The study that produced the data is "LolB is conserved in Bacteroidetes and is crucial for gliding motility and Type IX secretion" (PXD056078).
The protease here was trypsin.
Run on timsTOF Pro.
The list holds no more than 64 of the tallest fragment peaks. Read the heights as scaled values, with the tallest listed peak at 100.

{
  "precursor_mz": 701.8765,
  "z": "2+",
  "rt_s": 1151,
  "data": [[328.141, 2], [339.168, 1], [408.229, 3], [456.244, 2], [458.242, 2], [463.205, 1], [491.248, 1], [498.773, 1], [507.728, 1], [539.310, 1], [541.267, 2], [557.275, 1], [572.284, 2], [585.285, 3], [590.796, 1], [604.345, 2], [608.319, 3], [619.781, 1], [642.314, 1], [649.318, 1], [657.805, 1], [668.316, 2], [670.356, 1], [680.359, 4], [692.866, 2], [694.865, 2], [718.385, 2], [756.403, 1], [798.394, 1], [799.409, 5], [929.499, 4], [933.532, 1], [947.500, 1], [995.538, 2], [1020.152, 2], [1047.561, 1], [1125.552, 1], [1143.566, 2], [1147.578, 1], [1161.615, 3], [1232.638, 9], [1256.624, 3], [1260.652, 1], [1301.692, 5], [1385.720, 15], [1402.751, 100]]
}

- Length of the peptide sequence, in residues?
  Length: 13 residues.

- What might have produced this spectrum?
  GLANNSKNPVFNK (99%)

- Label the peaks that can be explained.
  y3 408.229
y5 604.345
y6 718.385
y8 933.532
y9 1047.561
y10 1161.615
y11 1232.638
b6 557.275
b8 799.409
b10 995.538
b12 1256.624
y11-NH3(2+) 608.319
b4-NH3 339.168
b11-NH3 1125.552
prec-H2O(2+) 692.866
prec 1402.751

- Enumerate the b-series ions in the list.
  b6, b8, b10 and b12.

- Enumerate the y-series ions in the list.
  y3, y5, y6, y8, y9, y10 and y11.

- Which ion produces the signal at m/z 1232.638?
  Peak at m/z 1232.638, assigned y11: the last 11 residues (ANNSKNPVFNK), charge 1+.

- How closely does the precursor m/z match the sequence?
  Calc. m/z 701.8755, error +1.4 ppm.